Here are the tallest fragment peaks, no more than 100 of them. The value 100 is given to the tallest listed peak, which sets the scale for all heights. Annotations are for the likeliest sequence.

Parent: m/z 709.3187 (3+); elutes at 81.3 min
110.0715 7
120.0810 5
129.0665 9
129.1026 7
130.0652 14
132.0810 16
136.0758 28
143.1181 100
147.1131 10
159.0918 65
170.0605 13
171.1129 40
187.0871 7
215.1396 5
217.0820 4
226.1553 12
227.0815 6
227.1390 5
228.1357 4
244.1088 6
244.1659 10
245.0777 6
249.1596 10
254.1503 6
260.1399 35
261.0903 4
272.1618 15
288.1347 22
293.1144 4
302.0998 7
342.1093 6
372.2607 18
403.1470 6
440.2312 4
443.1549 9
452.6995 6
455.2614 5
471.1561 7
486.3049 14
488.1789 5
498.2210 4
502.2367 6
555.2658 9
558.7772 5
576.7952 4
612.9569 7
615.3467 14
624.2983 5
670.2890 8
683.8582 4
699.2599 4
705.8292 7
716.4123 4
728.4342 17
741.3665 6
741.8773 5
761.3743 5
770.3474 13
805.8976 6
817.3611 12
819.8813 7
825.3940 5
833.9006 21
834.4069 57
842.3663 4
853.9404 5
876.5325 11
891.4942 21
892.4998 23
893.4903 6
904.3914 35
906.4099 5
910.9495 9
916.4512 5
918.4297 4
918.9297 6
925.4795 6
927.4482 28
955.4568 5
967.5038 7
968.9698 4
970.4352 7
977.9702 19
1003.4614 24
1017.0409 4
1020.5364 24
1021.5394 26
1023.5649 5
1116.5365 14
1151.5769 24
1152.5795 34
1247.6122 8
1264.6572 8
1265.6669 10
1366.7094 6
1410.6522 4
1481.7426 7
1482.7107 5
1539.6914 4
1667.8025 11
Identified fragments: 555.27 -> y4, 670.29 -> y5, 817.36 -> y6, 904.39 -> y7, 452.70 -> y7++, 1003.46 -> y8, 502.24 -> y8++, 1116.54 -> y9, 558.78 -> y9++, 624.30 -> y10++, 1410.65 -> y11, 705.83 -> y11++, 1539.69 -> y12, 770.35 -> y12++, 819.88 -> y13++, 970.44 -> y16++, 244.11 -> b2, 488.18 -> b4, 302.10 -> internal GDE, 110.07 -> Imm-H, 120.08 -> Imm-F, 136.08 -> Imm-Y, 159.09 -> Imm-W
Putative peptide: WGDEVEYMLVSFDHENR, probability 99%
Molecular formula: C94H132N24O31S
Precursor mass error: +6.2 ppm
Share of listed intensity explained: 24%
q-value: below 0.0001
From protein: Glutamate--cysteine ligase catalytic subunit (Gclc, P97494)
Residues: 47-63
Species: Mus musculus
Stretches of unproven order: D3-E4, H14-R17
Probable co-eluting peptide: GITWGEDTLMEYLENPKK (3+, m/z 708.68): 147.11 -> y1, 171.11 -> b2, 272.16 -> b3, 372.26 -> y3, 486.30 -> y4, 615.35 -> y5, 728.43 -> y6, 891.49 -> y7, 1020.54 -> y8, 1151.58 -> y9, 1264.66 -> y10

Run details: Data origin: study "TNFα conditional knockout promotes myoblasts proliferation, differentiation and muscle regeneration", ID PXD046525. Sample from Mus musculus. Sample conditions: material: primary myoblasts; genotype: floxed control (Tnf flox); time: 2 days differentiation; extract: cytoplasmic protein fraction. Proteins were cut into peptides with trypsin. Instrument: Orbitrap Exploris 480 (fragmentation by HCD).